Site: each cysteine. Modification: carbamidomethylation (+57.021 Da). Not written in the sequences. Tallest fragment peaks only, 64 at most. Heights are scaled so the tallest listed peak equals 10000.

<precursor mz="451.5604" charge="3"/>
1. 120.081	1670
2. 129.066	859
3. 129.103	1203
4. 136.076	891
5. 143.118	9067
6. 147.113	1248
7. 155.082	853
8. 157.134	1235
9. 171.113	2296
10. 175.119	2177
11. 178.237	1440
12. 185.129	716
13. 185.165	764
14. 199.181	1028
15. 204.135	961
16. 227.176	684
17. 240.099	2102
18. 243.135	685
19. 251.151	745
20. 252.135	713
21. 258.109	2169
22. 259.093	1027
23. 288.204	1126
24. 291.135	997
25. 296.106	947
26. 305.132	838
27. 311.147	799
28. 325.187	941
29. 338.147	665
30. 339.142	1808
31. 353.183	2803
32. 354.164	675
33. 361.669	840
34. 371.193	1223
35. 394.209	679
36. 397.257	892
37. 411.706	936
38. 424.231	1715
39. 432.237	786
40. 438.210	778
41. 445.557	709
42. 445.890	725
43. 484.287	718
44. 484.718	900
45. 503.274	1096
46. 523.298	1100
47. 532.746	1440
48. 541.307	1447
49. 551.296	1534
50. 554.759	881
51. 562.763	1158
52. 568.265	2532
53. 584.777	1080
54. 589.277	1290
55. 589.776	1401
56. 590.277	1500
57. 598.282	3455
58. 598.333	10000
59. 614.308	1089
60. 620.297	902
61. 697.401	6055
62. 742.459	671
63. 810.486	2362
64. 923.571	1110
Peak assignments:
m/z 175.119: y1
m/z 432.237: y3
m/z 503.274: y4
m/z 484.718: y8++
m/z 584.777: y10++
m/z 620.297: y11++
m/z 185.129: b2
m/z 614.308: y5-NH3
m/z 157.134: a2
m/z 445.557: precursor-H2O+++
m/z 445.890: precursor-NH3+++
Proposed peptide: LATVGELQAAWR + a calcium ion in place of two protons (+37.947 Da) (site open)
Conf.: tentative
Observed mass: 1351.659 Da

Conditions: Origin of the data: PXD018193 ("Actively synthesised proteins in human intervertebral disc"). The sample comes from Homo sapiens. Conditions of this sample: material: annulus fibrosus; clinical group: adolescent idiopathic scoliosis (young, non-degenerated); treatment: ex vivo explant culture with heavy arginine and lysine in hypoxia (1% oxygen); time: 7 days; medium: arginine- and lysine-free alpha-MEM with 10% dialysed FBS, Arg6 and Lys4. The protein sample was treated with trypsin for digestion. Instrument = Orbitrap Fusion Lumos; fragmentation = HCD.